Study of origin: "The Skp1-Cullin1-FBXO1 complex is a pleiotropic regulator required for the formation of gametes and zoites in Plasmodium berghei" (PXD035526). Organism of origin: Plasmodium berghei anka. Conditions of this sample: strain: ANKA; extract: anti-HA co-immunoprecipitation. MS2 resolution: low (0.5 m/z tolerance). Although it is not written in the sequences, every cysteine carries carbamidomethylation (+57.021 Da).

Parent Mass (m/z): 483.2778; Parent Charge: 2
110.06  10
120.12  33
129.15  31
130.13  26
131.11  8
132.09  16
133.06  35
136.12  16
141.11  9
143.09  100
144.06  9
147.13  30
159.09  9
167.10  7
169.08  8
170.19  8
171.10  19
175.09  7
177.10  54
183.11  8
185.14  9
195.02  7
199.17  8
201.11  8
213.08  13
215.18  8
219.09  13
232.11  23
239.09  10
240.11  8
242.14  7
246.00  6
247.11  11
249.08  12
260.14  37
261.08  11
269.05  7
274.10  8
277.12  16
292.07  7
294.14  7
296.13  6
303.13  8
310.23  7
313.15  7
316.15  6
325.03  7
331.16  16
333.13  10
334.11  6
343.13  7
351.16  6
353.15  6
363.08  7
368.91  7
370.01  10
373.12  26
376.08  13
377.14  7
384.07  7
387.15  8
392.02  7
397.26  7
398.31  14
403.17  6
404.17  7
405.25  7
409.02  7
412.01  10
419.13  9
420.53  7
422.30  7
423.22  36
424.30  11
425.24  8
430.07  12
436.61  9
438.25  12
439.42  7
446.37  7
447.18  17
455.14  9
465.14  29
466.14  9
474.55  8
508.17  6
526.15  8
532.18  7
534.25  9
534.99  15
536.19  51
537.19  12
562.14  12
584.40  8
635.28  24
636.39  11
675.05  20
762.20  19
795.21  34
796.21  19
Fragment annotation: {"y1 +K": 147.13, "y2 +L": 260.14, "y3 +Y": 423.22, "y4 +I": 536.19, "y5 +V": 635.28, "y6 +C": 795.21, "y6^2": 398.31, "b2 +GL": 171.10, "b3 +C": 331.16, "b4 +V": 430.07, "y1-H2O": 129.15, "y2-H2O": 242.14, "y3-H2O": 405.25, "b3-H2O": 313.15, "a2": 143.09, "a3": 303.13, "prec-H2O^2": 474.55, "Imm-Y": 136.12, "y3 M+1": 424.30, "y4 M+1": 537.19, "y5 M+1": 636.39, "y6 M+1": 796.21}
Interpretation: GLCVIYLK
Confidence: 99%